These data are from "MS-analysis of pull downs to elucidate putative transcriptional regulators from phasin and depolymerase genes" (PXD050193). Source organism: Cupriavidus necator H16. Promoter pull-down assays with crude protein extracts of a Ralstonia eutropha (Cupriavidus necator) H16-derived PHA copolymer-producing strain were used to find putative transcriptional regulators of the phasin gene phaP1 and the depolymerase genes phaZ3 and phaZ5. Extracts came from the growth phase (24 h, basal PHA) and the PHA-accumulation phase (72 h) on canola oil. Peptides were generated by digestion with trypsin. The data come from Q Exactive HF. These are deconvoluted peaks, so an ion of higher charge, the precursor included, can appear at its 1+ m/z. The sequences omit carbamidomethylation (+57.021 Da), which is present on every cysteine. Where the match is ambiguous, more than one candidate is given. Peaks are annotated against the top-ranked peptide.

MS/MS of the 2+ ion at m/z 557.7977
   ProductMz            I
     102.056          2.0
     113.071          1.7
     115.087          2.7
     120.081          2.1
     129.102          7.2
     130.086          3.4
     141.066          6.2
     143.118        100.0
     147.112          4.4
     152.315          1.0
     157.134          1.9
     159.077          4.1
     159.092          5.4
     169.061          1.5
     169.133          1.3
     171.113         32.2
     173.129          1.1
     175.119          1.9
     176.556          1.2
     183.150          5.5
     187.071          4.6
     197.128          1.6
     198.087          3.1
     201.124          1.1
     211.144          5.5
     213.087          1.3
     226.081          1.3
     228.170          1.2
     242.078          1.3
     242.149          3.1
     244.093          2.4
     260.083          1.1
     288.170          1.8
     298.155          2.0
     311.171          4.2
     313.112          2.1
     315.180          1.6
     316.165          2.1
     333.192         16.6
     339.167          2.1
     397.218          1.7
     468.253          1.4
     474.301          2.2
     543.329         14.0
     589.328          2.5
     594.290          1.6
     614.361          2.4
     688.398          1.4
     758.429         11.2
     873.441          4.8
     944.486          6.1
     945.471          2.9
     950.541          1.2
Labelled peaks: a2 = 143.118, b2 = 171.113, y2 = 333.192, y4 = 543.329, y1-H2O = 129.102, int SA-H2O = 141.066, y9 = 944.486, int PI = 211.144, int PI-CO = 183.150, Imm-W = 159.092, y8 = 873.441, int AD = 187.071, y1 = 147.112, int SA = 159.077, y1-NH3 = 130.086, b3 = 242.149, int ADG = 244.093, y5 = 614.361, b4-H2O = 339.167, y2-NH3 = 316.165, y2-H2O = 315.180
Top candidate: GIADGSAPIWK
Assignment confidence: 0.99
Molecular formula: C51H79N13O15 | Calculated monoisotopic mass: 1113.5819 Da | Share of listed intensity explained: 78% | Cleavages seen: 6 of 10